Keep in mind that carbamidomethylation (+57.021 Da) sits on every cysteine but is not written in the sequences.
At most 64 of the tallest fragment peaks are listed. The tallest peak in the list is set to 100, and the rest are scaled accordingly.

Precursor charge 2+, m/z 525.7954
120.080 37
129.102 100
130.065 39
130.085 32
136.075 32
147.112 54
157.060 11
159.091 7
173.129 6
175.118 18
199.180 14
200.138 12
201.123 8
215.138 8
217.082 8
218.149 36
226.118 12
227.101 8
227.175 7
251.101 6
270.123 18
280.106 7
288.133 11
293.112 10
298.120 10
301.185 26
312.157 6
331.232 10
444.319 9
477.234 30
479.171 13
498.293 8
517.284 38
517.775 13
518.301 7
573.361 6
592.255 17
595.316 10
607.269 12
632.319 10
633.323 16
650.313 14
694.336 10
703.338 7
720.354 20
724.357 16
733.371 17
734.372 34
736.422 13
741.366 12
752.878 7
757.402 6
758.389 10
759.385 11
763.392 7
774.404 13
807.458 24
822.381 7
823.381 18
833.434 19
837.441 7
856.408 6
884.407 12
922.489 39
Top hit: KDAYELIAK (very high)
Modifications: none | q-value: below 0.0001 | Neutral mass: 1049.576 Da
Fragment ions:
y1 147.112
y2 218.149
y3 331.232
y4 444.319
y5 573.361
y6 736.422
y7 807.458
y8 922.489
b5 607.269
b6 720.354
b7 833.434
y1-H2O 129.102
y1-NH3 130.085
y2-H2O 200.138
y2-NH3 201.123
b2-H2O 226.118
b2-NH3 227.101
precursor-NH3(2+) 517.284
AYEL internal 477.234
immonium Y 136.075

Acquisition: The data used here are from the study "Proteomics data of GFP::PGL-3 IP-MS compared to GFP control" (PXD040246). Biological source: Caenorhabditis elegans. The sample: material: embryos; treatment: heat stress (26 °C); extract: GFP-Trap immunoprecipitation. Enzyme: trypsin. Peptides were fragmented with HCD and the spectra were recorded on Orbitrap Exploris 480.